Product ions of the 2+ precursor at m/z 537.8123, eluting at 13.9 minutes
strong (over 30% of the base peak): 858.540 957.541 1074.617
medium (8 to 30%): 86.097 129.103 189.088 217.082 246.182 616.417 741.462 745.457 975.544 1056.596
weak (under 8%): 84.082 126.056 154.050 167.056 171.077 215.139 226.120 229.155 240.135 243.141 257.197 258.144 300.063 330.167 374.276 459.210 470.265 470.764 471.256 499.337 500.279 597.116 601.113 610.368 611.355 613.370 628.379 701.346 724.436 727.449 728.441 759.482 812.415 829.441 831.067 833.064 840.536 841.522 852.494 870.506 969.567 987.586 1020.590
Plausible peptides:
1. SEIEKNKKV (99%)
PTMs: none; Matched intensity: 71%; Backbone bonds with an ion: 7 of 8; Source protein: Coiled-coil domain-containing protein 122 (CCDC122, Q5T0U0); Residues: 39-47; Measured neutral mass: 1073.610 Da
Fragment ions: 246.182 y2 +KV, 374.276 y3 +K, 616.417 y5 +KN, 745.457 y6 +E, 858.540 y7 +I, 987.586 y8 +E, 217.082 b2 +SE, 330.167 b3 +I, 459.210 b4 +E, 701.346 b6 +KN, 829.441 b7 +K, 957.541 b8 +K, 229.155 y2-17, 727.449 y6-18, 840.536 y7-18, 841.522 y7-17, 969.567 y8-18, 812.415 b7-17, 470.265 b8-18^2, 470.764 b8-17^2, 189.088 a2, 1074.617 prec, 240.135 int EK-18, 257.197 int KK, 258.144 int EK, 499.337 int KNKK, 84.082 imm K-17, 86.097 imm L/I

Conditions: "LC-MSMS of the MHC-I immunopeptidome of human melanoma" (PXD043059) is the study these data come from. The biological source of the sample is Homo sapiens. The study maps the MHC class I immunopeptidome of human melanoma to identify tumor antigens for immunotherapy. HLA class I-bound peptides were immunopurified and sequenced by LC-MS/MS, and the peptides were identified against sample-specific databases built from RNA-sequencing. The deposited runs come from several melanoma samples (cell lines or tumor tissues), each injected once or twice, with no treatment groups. Sample details: extract: MHC class I immunoprecipitated peptides. No digest: the peptides were measured without adding a protease. Acquisition was done on orbitrap.